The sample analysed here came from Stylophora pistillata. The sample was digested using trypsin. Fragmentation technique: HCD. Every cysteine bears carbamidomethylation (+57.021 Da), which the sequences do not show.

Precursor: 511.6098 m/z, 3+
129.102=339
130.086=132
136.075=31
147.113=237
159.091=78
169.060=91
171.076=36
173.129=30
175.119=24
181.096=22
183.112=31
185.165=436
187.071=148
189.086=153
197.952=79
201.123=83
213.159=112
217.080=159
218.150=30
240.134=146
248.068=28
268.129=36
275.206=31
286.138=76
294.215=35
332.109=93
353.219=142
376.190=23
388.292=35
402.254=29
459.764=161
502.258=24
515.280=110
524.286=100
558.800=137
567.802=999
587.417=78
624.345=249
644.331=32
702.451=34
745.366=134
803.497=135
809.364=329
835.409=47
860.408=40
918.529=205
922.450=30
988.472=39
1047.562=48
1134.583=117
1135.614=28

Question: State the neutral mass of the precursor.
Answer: By the relation M = (m/z − 1.00728) × 3, M is 1531.808 Da.

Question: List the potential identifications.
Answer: EGVISEDTDAKLKK
Certainty: firm, 99%

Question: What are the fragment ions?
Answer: 147.113 y1, 275.206 y2, 388.292 y3, 587.417 y5, 294.215 y5(2+), 702.451 y6, 803.497 y7, 402.254 y7(2+), 918.529 y8, 459.764 y8(2+), 1047.562 y9, 524.286 y9(2+), 1134.583 y10, 567.802 y10(2+), 624.345 y11(2+), 187.071 b2, 286.138 b3, 129.102 y1-H2O, 130.086 y1-NH3, 515.280 y9-H2O(2+), 558.800 y10-H2O(2+), 169.060 b2-H2O, 268.129 b3-H2O, 173.129 int. IS-CO, 183.112 int. IS-H2O, 185.165 int. VI-CO, 189.086 int. SE-CO, 201.123 int. IS, 213.159 int. VI, 217.080 int. SE, 332.109 int. SED

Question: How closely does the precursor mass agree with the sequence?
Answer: The calculated m/z comes out at 511.6104, for an error of -1.2 ppm.

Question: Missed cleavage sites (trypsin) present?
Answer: 2 altogether: after K11 and K13.

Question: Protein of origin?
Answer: ATP synthase subunit alpha (ATP5A1, A0A2B4T1C4), residues 529 to 542.